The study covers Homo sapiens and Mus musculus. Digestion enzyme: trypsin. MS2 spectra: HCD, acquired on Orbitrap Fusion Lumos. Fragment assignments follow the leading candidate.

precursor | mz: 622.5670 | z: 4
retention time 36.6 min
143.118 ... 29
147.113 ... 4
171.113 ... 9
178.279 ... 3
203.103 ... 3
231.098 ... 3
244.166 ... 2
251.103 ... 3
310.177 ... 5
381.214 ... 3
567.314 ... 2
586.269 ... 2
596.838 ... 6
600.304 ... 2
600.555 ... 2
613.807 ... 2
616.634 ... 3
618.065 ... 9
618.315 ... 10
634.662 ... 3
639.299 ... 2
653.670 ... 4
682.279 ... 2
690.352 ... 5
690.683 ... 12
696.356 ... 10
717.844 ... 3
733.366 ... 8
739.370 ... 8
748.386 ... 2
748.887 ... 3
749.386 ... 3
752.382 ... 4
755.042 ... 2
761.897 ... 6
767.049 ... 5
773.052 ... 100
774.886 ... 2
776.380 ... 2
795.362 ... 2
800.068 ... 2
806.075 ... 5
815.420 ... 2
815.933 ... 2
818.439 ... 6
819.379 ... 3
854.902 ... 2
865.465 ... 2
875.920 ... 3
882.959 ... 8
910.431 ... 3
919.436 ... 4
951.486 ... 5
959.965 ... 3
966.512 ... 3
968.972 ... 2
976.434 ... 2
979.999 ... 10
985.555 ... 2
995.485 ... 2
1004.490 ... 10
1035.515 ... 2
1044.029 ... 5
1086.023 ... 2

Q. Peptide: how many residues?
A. The peptide has 22 residues.

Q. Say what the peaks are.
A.
147.113	y1
310.177	y2
381.214	y3
567.314	y5
596.838	y10^2
761.897	y13^2
818.439	y14^2
882.959	y15^2
951.486	y16^2
634.662	y16^3
979.999	y17^2
653.670	y17^3
1044.029	y18^2
696.356	y18^3
739.370	y19^3
773.052	y20^3
806.075	y21^3
171.113	b2
1004.490	b18^2
1035.515	y18-NH3^2
995.485	b18-H2O^2
143.118	a2
244.166	a3
618.065	precursor-H2O^4
618.315	precursor-NH3^4
203.103	internal-TE-CO
231.098	internal-TE

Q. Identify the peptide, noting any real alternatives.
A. AVTEQGHELSNEERNLLSVAYK
Conf.: confident
Next best: none found
Probably co-isolated: DYTLLYEEAK [z=2] - y5 639.299, y6 752.382, y7 865.465, y8 966.512